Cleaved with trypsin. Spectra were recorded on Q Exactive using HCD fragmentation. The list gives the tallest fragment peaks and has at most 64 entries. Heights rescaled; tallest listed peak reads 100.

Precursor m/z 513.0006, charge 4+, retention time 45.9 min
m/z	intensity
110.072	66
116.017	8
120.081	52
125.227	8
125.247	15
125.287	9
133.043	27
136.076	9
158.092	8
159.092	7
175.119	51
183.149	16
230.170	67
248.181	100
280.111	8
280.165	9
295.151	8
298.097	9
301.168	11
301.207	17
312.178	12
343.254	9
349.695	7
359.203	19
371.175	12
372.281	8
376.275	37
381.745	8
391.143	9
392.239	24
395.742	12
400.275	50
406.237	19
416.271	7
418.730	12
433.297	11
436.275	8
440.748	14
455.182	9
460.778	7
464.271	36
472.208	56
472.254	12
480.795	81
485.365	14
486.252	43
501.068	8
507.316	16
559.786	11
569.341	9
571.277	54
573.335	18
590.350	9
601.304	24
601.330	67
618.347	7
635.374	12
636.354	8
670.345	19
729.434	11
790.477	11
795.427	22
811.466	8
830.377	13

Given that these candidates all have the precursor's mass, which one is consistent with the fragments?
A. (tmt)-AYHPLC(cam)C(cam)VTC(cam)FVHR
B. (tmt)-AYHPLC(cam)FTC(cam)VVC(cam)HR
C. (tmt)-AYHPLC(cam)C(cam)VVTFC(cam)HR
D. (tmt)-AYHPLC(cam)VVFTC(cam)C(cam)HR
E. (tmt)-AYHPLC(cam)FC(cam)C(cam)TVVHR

Option: B; peptide: (tmt)-AYHPLC(cam)FTC(cam)VVC(cam)HR. b and y ions that find a matching peak: 10 for A, 15 for B, 11 for C, 11 for D and 11 for E.

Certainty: 99%
Peak assignments:
* 230.170 = cleaved tag
* 601.330 = b3
* 110.072 = immonium H
* 472.208 = y3
* 571.277 = y4
* 120.081 = immonium F
* 175.119 = y1
* 486.252 = b6 2+
* 464.271 = b2
* 133.043 = immonium C(cam)
* 601.304 = b8-H2O 2+
* 670.345 = y5
* 406.237 = b5 2+
* 573.335 = a3
* 301.207 = b1
* 830.377 = y6
* 371.175 = int PLC(cam)
* 312.178 = y2
* 559.786 = b7 2+
* 301.168 = b3 2+
* 298.097 = int C(cam)H
* 455.182 = y3-NH3
* 136.076 = immonium Y
* 811.466 = b5
* 158.092 = y1-NH3
* 295.151 = y2-NH3
* 436.275 = a2
* 349.695 = b4 2+